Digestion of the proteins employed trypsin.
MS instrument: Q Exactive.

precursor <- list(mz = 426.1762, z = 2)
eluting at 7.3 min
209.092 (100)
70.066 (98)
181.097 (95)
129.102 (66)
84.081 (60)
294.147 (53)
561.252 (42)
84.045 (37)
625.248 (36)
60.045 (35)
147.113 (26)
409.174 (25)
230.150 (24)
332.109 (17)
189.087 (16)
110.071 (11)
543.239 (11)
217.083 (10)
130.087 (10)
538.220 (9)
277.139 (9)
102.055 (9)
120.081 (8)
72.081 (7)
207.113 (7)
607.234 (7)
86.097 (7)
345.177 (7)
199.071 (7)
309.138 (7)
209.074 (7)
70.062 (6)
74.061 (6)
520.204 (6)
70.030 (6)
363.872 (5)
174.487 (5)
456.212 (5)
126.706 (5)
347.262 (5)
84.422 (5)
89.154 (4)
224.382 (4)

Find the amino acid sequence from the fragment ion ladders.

With m/z 426.1762 and charge 2+, the precursor has a neutral mass of 850.338 Da.

Start at 19.018 (water plus a proton) and follow the y series from the C-terminus:
y1 147.113: +128.095 = K
y2 294.147: +147.034 = M(+15.99)
y3 409.174: +115.027 = D
y4 538.220: +129.046 = E
y5 625.248: +87.028 = S
End of the y ladder to MH+: 226.10 = a gap, perhaps E + P

Putting the steps together: (226.10 Da)SEDM(+15.99)K. This is not a full sequence.

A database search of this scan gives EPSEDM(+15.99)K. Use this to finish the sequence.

226.10: EP, 226.095 by calculation
Whole peptide: calculated 850.338 Da, measured 850.338.

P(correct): 0.99
Assigned peaks: y(1) (147.113), y(2) (294.147), y(3) (409.174), y(4) (538.220), y(5) (625.248), y(1)-H2O (129.102), y(1)-NH3 (130.087), y(2)-CH4SO (230.150), y(3)-CH4SO (345.177), y(4)-H2O (520.204), y(5)-CH4SO (561.252), y(5)-H2O (607.234), b(2)-H2O (209.092), a(1) (102.055), int. SE-CO (189.087), int. SE-H2O (199.071), int. SE (217.083), int. SED (332.109), S immonium (60.045), P immonium (70.066), E-H2O immonium (84.045), K-NH3 immonium (84.081)